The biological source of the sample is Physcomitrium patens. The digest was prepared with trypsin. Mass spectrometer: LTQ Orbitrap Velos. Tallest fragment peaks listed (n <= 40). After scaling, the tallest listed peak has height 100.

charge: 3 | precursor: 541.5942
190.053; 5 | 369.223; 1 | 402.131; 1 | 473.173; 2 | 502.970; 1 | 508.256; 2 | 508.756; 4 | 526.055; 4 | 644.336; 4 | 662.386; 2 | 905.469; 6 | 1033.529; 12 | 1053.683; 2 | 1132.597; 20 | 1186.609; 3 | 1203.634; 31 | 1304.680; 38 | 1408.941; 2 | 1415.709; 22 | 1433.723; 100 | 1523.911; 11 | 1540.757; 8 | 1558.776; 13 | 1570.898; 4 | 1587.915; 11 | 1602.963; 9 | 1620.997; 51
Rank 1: [Acetyl]-M[Oxidation]ETAVQGGEHRPPR, high, 99%
Modified residues: acetylation on the N-terminus and oxidation on M1
Molecular formula: C66H107N23O23S
Monoisotopic mass: 1621.7631 Da
Share of listed intensity explained: 68%
Bond coverage: 8 of 13
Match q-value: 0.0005
From protein: Transmembrane protein 245 (LOC112293440, A0A2K1J7W2)
Location: 1-14
Species: Physcomitrium patens
Order not fixed by the main ion series: G7-E9, H10-R11, P12-R14
Peak labels:
- 190.053: b1
- 369.223: y3
- 402.131: b3-18
- 473.173: b4-18
- 508.756: y9-17^2+
- 644.336: y12-17^2+
- 662.386: y5
- 905.469: y8
- 1033.529: y9
- 1132.597: y10
- 1186.609: y11-17
- 1203.634: y11
- 1304.680: y12
- 1415.709: y13-18
- 1433.723: y13